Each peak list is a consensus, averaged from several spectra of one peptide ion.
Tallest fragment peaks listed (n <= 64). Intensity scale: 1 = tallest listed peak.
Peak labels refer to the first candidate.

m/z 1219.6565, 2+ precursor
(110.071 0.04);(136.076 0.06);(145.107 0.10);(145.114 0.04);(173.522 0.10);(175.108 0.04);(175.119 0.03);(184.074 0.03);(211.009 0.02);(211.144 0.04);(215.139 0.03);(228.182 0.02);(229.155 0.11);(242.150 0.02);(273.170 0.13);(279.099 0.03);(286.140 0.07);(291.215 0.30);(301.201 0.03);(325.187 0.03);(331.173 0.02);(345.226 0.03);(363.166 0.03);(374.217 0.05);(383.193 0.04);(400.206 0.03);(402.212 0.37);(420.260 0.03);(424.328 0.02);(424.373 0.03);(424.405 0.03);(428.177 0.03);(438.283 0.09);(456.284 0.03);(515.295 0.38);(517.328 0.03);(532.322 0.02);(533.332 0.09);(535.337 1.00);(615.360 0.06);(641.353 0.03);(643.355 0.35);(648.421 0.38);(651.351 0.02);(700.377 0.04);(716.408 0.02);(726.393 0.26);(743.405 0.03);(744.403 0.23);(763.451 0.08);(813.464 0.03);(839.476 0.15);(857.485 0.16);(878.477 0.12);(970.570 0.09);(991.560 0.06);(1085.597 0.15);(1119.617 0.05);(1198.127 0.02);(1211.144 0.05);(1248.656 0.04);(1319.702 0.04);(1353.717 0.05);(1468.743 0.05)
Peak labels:
mz,ion
136.076,Imm-Y
145.107,whole tag
211.144,internal LP
215.139,internal TI
242.150,internal IQ
273.170,b1
279.099,internal DY
291.215,y1
363.166,internal YAQ
374.217,a2
402.212,b2
438.283,y2
456.284,internal IQTI
515.295,b3
517.328,y3-H2O
535.337,y3
615.360,a4
643.355,b4
648.421,y4
716.408,a5
726.393,b5-H2O
744.403,b5
763.451,y5
839.476,b6-H2O
857.485,b6
878.477,y6
970.570,b7
991.560,y7
1085.597,b8
1119.617,y8
1211.144,precursor-NH3++
1248.656,b9
1319.702,b10
1353.717,y10
1468.743,y11
First choice: (itraq4)-QEIQTILDYAQIDDLPFK(itraq4) (prob. 0.99)
Mods: an iTRAQ 4-plex tag on the N-terminus and an iTRAQ 4-plex tag on K18
Order not shown by the fragments: none

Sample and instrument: The sample derives from Plasmodium falciparum. Fragment ions were generated by HCD.